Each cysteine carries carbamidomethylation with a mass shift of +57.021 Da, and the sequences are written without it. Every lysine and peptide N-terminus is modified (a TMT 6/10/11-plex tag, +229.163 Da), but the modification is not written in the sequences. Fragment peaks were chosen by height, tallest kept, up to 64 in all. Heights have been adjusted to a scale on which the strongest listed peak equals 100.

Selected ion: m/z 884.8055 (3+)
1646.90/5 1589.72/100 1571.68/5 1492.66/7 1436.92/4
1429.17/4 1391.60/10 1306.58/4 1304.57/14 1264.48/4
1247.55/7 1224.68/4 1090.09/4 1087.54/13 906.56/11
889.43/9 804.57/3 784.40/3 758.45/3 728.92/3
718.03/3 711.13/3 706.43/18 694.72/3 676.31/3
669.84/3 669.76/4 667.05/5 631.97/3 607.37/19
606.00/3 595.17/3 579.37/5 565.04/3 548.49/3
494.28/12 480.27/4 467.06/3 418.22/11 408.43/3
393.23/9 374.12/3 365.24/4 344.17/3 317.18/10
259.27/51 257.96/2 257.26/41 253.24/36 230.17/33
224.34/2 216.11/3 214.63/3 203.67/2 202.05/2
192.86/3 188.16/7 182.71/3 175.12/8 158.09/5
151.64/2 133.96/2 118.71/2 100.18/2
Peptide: YTLVKPTSGCPTGWVEGWR - secure
Modifications: only the fixed ones; Formula: C116[13C]8H188N28[15N]2O32S; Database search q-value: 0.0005; From protein: Apextrin C-terminal domain-containing protein (MGAL_10B090758, A0A8B6ER85); Protein positions: 25-43; Neutral mass: 2651.395 Da; Order taken from the database: P11-T12, G13-E16, G17-W18
Assigned peaks:
mz,ion
175.12,y1
418.22,y3
889.43,y7
1087.54,y9
1247.55,y10
1304.57,y11
1391.60,y12
1492.66,y13
1589.72,y14
393.23,b1
494.28,b2
607.37,b3
706.43,b4
158.09,y1-NH3
344.17,y2-NH3
365.24,a1
579.37,a3
230.17,whole tag

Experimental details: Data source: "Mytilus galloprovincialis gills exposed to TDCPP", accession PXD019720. Material from Mytilus galloprovincialis was analysed. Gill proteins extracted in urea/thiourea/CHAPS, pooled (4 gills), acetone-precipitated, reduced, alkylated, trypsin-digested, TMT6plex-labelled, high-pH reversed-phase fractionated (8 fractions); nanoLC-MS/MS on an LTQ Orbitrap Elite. Conditions of this sample: run type: fraction series; material: gills; mixed conditions: control, solvent control (acetone) and TDCPP 10 µg/L at 7 and 28 days; extract: high pH reversed-phase peptide fraction; fraction: fraction 8. The digest was prepared with trypsin. Data were collected on LTQ Orbitrap Elite.